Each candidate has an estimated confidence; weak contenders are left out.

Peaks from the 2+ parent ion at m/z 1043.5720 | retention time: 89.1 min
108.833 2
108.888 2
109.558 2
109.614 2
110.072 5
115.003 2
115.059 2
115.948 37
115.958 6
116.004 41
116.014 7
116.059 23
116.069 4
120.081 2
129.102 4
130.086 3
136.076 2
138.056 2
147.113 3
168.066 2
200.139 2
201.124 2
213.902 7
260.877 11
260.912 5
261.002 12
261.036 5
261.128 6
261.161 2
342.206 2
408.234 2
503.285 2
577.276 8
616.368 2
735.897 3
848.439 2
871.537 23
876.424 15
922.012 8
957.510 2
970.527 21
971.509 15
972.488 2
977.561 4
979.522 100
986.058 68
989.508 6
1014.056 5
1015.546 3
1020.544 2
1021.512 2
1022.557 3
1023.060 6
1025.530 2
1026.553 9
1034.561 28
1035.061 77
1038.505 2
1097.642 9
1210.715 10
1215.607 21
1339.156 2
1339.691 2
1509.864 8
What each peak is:
y1 147.113
y4 503.285
y5 616.368
y7 871.537
y9 1097.642
y10 1210.715
y13 1509.864
y17++ 986.058
b5 577.276
b8 876.424
b9 989.508
b11 1215.607
b13++ 735.897
b17++ 970.527
y1-H2O 129.102
y1-NH3 130.086
b9-H2O 971.509
b9-NH3 972.488
precursor-H2O++ 1034.561
precursor-NH3++ 1035.061
imm. F 120.081
Peptide call: DFASRGIEIPEVRLNLEK
Match probability: 90%
Modified residues: none | Formula: C92H152N26O29 | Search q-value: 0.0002 | Protein's organism: Mus musculus | Neutral mass: 2085.129 Da | Order not fixed by the main ion series: F2-R5, G6-E8, P10-E11, V12-R13, N15-E17

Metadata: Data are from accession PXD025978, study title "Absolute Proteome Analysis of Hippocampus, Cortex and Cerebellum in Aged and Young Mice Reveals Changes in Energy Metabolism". The sample was prepared from Mus musculus. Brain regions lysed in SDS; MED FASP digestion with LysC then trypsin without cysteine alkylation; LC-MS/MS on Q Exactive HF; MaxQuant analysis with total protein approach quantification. Recorded for this sample: strain: C57BL/10J; extract: SDS lysate, MED FASP LysC and trypsin digest. Peptides were produced with trypsin as the protease. MS instrument: Q Exactive HF | fragmentation: HCD.